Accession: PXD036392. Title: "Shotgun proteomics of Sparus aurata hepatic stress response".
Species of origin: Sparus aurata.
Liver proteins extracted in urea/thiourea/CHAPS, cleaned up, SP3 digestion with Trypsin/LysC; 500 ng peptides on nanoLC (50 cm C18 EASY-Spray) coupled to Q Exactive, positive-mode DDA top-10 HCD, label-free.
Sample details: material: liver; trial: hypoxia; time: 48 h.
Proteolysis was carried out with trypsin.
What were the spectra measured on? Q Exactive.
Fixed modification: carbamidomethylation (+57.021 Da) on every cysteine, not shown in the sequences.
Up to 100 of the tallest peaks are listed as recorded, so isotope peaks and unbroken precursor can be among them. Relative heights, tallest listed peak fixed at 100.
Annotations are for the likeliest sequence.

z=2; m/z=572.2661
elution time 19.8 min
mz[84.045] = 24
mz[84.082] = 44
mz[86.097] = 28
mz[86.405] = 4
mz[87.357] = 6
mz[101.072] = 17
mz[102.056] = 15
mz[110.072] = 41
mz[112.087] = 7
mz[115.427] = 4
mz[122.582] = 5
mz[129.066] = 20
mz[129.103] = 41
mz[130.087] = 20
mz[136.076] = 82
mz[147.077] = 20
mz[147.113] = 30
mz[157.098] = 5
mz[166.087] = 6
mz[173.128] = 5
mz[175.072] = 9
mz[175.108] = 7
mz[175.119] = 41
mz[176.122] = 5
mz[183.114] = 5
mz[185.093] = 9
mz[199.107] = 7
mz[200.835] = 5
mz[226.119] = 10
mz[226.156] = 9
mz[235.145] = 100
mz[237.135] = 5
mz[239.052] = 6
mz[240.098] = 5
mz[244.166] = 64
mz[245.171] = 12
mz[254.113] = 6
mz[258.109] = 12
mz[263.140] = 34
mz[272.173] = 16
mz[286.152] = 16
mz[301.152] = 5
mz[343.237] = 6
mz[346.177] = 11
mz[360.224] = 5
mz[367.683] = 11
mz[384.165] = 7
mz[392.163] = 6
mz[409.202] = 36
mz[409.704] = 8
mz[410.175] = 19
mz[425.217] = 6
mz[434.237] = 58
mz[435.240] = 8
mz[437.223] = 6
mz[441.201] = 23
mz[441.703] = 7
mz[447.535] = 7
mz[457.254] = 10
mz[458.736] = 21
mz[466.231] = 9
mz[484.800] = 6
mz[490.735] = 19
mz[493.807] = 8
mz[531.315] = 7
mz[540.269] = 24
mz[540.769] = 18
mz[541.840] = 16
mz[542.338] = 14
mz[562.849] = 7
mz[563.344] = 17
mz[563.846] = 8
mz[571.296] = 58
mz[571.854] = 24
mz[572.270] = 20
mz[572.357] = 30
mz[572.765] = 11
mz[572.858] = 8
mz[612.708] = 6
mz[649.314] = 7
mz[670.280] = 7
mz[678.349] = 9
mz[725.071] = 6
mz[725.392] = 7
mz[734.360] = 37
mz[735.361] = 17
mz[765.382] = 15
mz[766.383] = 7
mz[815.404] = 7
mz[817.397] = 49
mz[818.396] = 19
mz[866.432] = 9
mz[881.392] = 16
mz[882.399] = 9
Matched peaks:
mz,ion
175.119,y1 +R
434.237,y4 +GTT
286.152,y5++ +H
734.360,y6 +Y
367.683,y6++
881.392,y7 +M(+15.99)
441.201,y7++
490.735,y8++ +V
263.140,b2 +YV
410.175,b3 +M(+15.99)
384.165,b6++ +YHG
817.397,y7-CH4SO
409.202,y7-CH4SO++
458.736,y8-CH4SO++
346.177,b3-CH4SO
392.163,b3-H2O
235.145,a2
540.269,parent-CH4SO++
572.270,parent++
110.072,imm. H
112.087,imm. R-NH3
136.076,imm. Y
176.122,y1 isotope
409.704,y7-CH4SO++ isotope
435.240,y4 isotope
441.703,y7++ isotope
540.769,parent-CH4SO++ isotope
735.361,y6 isotope
818.396,y7-CH4SO isotope
882.399,y7 isotope
Ranked matches: {"YVM(+15.99)YHGTTR": "confident"}
Chemical formula: C50H74N14O15S
Theoretical neutral mass: 1142.5179 Da
Cleavages seen: 7 of 8